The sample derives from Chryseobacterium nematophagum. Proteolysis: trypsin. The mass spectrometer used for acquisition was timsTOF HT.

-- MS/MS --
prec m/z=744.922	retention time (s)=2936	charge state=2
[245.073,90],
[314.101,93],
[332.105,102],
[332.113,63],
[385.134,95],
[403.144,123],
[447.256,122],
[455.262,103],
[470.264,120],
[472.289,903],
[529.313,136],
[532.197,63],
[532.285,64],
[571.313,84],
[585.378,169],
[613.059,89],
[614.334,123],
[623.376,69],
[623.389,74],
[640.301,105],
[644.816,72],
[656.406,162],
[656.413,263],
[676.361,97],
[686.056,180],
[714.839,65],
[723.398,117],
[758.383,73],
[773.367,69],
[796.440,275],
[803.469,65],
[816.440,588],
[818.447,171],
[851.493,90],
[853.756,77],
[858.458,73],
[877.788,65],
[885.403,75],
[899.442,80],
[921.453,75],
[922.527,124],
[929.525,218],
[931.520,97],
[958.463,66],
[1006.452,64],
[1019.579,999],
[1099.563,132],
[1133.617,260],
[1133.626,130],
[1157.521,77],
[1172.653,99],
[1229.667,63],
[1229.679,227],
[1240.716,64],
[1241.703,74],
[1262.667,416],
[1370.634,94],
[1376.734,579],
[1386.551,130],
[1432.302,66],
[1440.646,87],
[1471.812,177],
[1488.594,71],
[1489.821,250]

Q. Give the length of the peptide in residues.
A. The peptide is 13 residues long.

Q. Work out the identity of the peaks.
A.
y5: 623.376
y7 +DL: 851.493
y8 +A: 922.527
y9 +P: 1019.579
y10 +N: 1133.617
y11 +E: 1262.667
b4: 470.264

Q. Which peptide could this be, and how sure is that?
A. LIENPADLYVLTK (confidence 99%)

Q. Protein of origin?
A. DNA ligase (ligA, A0A3M7LBL1), residues 463 to 475.